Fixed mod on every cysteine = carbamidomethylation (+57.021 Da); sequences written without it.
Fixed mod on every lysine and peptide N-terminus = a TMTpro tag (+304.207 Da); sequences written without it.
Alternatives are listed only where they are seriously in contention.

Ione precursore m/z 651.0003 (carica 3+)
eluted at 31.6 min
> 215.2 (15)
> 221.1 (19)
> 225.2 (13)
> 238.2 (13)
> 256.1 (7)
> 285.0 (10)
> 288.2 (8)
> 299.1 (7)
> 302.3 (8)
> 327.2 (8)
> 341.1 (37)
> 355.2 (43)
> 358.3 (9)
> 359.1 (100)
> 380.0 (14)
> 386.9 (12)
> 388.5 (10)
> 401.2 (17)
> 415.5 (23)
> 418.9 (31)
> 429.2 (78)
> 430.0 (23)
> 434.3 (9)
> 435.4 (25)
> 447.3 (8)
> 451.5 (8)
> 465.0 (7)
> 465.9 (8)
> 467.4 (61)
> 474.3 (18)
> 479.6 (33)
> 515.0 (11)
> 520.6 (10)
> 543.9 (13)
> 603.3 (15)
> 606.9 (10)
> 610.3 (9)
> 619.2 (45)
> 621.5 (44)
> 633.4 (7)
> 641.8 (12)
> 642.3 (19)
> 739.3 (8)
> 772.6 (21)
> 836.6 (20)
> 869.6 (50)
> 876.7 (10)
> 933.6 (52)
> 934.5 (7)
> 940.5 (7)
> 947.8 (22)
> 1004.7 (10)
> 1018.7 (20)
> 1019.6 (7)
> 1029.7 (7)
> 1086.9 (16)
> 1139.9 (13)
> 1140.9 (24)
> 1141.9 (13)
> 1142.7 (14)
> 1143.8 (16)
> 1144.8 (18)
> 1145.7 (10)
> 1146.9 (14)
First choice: NTTPTGAAPPAGM[+15.9949]TSTR - 99%
Modified residues: oxidation on M13
Formula: C74[13C]7H136N22[15N]2O29S
Precursor mass error: -0.5 ppm
Intensity explained: 25%
Cleavages seen: 7 of 16
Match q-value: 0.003
From protein: Microtubule-associated protein 4 (Map4, P27546)
Protein positions: 845-861
Neutral mass: 1949.979 Da
Fragment assignments:
> 215.2 (15) "?"
> 221.1 (19) "?"
> 225.2 (13) "?"
> 238.2 (13) "?"
> 256.1 (7) "?"
> 285.0 (10) "?"
> 288.2 (8) "?"
> 299.1 (7) "?"
> 302.3 (8) "?"
> 327.2 (8) "?"
> 341.1 (37) "?"
> 355.2 (43) "?"
> 358.3 (9) "?"
> 359.1 (100) "?"
> 380.0 (14) "?"
> 386.9 (12) "?"
> 388.5 (10) "?"
> 401.2 (17) "?"
> 415.5 (23) "?"
> 418.9 (31) "y8^2"
> 429.2 (78) "?"
> 430.0 (23) "?"
> 434.3 (9) "?"
> 435.4 (25) "?"
> 447.3 (8) "?"
> 451.5 (8) "?"
> 465.0 (7) "?"
> 465.9 (8) "?"
> 467.4 (61) "y9^2"
> 474.3 (18) "?"
> 479.6 (33) "?"
> 515.0 (11) "?"
> 520.6 (10) "b2"
> 543.9 (13) "?"
> 603.3 (15) "?"
> 606.9 (10) "b10^2"
> 610.3 (9) "?"
> 619.2 (45) "?"
> 621.5 (44) "b3"
> 633.4 (7) "b11-H2O^2"
> 641.8 (12) "?"
> 642.3 (19) "?"
> 739.3 (8) "y7"
> 772.6 (21) "?"
> 836.6 (20) "y8"
> 869.6 (50) "?"
> 876.7 (10) "b6"
> 933.6 (52) "y9"
> 934.5 (7) "y9+i"
> 940.5 (7) "?"
> 947.8 (22) "b7"
> 1004.7 (10) "y10"
> 1018.7 (20) "b8"
> 1019.6 (7) "b8+i"
> 1029.7 (7) "?"
> 1086.9 (16) "?"
> 1139.9 (13) "?"
> 1140.9 (24) "?"
> 1141.9 (13) "?"
> 1142.7 (14) "?"
> 1143.8 (16) "?"
> 1144.8 (18) "?"
> 1145.7 (10) "?"
> 1146.9 (14) "?"

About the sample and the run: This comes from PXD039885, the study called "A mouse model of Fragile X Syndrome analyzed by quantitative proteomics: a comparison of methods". organism=Mus musculus. Experimental condition: material: cerebellum; tmt mix: wild type and Fmr1 knockout. enzyme=trypsin. Acquired on Orbitrap Eclipse with HCD. Fragment m/z values are accurate only to about 0.5.